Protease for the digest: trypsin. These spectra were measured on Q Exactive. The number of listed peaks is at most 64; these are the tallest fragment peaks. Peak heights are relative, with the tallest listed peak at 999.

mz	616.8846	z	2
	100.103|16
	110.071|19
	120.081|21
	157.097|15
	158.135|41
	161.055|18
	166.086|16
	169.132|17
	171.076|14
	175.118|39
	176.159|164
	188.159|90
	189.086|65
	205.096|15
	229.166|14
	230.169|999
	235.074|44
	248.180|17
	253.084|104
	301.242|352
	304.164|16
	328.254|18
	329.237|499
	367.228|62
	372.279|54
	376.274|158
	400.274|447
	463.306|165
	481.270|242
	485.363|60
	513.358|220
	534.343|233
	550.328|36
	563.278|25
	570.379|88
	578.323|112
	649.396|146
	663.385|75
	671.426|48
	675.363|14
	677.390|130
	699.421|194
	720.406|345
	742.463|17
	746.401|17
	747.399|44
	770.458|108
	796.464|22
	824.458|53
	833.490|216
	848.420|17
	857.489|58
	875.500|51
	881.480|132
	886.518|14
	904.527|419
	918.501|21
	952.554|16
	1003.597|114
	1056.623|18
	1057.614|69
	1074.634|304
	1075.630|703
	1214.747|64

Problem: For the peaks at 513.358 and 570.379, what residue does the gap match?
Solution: The gap amounts to 57.021; the matching residue is glycine (G) at residue mass 57.021.

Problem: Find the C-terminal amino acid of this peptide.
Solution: Lysine, written K.

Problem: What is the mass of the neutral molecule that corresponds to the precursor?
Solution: The value is 1231.755 Da, the product of (m/z − 1.00728) and 2.

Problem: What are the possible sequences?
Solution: [TMT6plex]-VALGEASK[TMT6plex] [high, 99%]

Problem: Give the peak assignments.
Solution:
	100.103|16 [unassigned]
	110.071|19 [unassigned]
	120.081|21 [unassigned]
	157.097|15 [unassigned]
	158.135|41 [unassigned]
	161.055|18 [unassigned]
	166.086|16 [unassigned]
	169.132|17 [unassigned]
	171.076|14 [unassigned]
	175.118|39 [unassigned]
	176.159|164 [unassigned]
	188.159|90 [unassigned]
	189.086|65 [unassigned]
	205.096|15 [unassigned]
	229.166|14 [unassigned]
	230.169|999 [whole tag]
	235.074|44 [unassigned]
	248.180|17 [unassigned]
	253.084|104 [unassigned]
	301.242|352 [a1]
	304.164|16 [unassigned]
	328.254|18 [unassigned]
	329.237|499 [b1]
	367.228|62 [unassigned]
	372.279|54 [a2]
	376.274|158 [y1]
	400.274|447 [b2]
	463.306|165 [y2]
	481.270|242 [unassigned]
	485.363|60 [a3]
	513.358|220 [b3]
	534.343|233 [y3]
	550.328|36 [unassigned]
	563.278|25 [unassigned]
	570.379|88 [b4]
	578.323|112 [unassigned]
	649.396|146 [unassigned]
	663.385|75 [y4]
	671.426|48 [a5]
	675.363|14 [unassigned]
	677.390|130 [unassigned]
	699.421|194 [b5]
	720.406|345 [y5]
	742.463|17 [a6]
	746.401|17 [unassigned]
	747.399|44 [unassigned]
	770.458|108 [b6]
	796.464|22 [unassigned]
	824.458|53 [unassigned]
	833.490|216 [y6]
	848.420|17 [unassigned]
	857.489|58 [b7]
	875.500|51 [unassigned]
	881.480|132 [unassigned]
	886.518|14 [y7-18]
	904.527|419 [y7]
	918.501|21 [unassigned]
	952.554|16 [unassigned]
	1003.597|114 [unassigned]
	1056.623|18 [unassigned]
	1057.614|69 [unassigned]
	1074.634|304 [unassigned]
	1075.630|703 [unassigned]
	1214.747|64 [unassigned]

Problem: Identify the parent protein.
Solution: VWFA domain-containing protein (NEMVEDRAFT_v1g207953, A7S7E3), residues 2663 to 2670.

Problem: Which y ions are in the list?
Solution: y1, y2, y3, y4, y5, y6 and y7.

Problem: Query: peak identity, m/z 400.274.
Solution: The peak at m/z 400.274 comes from b2, that is, the first 2 residues (VA), charge 1+.

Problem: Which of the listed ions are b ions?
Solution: b1, b2, b3, b4, b5, b6 and b7.